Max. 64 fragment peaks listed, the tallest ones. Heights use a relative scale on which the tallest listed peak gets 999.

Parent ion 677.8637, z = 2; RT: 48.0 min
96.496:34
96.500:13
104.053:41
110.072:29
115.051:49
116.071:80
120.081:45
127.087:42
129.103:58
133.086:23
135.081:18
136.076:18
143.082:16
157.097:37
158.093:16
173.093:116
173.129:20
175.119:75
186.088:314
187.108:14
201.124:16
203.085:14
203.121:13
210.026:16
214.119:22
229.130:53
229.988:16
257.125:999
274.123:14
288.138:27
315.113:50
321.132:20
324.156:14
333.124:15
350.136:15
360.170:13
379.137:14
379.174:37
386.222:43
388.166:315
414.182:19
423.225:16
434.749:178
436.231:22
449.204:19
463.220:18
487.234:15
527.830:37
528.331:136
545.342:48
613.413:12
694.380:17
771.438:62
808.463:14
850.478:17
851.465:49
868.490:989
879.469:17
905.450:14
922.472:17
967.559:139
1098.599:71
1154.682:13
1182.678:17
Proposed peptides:
1. (+43.01)-AAAMVPPEVATVR - 90%
Mods: carbamylation on the N-terminus | Calculated mass: 1353.7075 Da | Neutral mass: 1353.713 Da
Assignments: imm. M 104.053, b1 115.051, internal-AA 143.082, a2 158.093, internal-AT 173.093, internal-TV-CO 173.129, y1 175.119, b2 186.088, internal-TV 201.124, internal-AM 203.085, a3 229.130, b3 257.125, internal-AAM 274.123, internal-PPE 324.156, a4 360.170, y7++ 386.222, b4 388.166, internal-VPPE 423.225, y8++ 434.749, b5 487.234, y5 545.342, y7 771.438, y8-H2O 850.478, y8-NH3 851.465, y8 868.490, y9 967.559, y10 1098.599

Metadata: The sample originates from Candidatus Nitrospira inopinata. Proteomics of the comammox bacterium Nitrospira inopinata grown on guanidine or ammonium as sole substrate. The design compares protein expression between the two substrate treatments, with replicate cultures. Digestion protease: trypsin. How were the spectra acquired? On Q Exactive HF, using HCD.